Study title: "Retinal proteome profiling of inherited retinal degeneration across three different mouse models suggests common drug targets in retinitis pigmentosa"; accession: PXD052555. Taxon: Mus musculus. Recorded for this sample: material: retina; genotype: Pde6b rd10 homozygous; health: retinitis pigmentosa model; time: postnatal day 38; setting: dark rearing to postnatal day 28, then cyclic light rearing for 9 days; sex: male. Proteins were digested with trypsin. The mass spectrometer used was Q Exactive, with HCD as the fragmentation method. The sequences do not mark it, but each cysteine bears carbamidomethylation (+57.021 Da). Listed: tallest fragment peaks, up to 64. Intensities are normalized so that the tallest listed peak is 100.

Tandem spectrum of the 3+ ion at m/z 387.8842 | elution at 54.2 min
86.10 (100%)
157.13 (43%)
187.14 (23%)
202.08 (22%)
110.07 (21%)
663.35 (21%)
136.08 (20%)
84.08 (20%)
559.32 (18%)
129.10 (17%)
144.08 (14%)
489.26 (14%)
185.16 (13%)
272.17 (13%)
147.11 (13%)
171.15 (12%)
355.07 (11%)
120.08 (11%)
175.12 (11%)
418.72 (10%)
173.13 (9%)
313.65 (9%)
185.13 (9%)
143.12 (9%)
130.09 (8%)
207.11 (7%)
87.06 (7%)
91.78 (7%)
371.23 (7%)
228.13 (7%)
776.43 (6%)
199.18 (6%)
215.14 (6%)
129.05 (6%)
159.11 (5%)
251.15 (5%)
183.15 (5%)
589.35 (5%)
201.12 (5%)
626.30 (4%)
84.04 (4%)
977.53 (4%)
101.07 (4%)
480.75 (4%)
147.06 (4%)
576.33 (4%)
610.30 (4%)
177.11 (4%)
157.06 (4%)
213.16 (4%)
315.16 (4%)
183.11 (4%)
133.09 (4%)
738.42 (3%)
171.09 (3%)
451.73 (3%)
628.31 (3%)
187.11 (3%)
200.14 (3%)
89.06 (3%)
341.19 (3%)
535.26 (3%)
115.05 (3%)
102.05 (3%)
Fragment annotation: y1 +K at 147.11, y4 +SRW at 576.33, y5 +S at 663.35, y6 +L at 776.43, y8++ +SN at 489.26, b2 +AL at 185.13, y1-H2O at 129.10, y1-NH3 at 130.09, y8-NH3++ at 480.75, a2 at 157.13, internal LSN at 315.16, imm. K-NH3 at 84.08, imm. L/I at 86.10, imm. N at 87.06
Candidate peptides:
1. ALSNLSSRWK (0.99)
Mods: none
Theoretical neutral mass: 1160.6302 Da
Intensity explained: 42%
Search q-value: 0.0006
Protein match: Phosphatidate cytidylyltransferase 2 (Cds2, Q99L43)
Order not shown by the fragments: A1-L2, S3-N4, S7-W9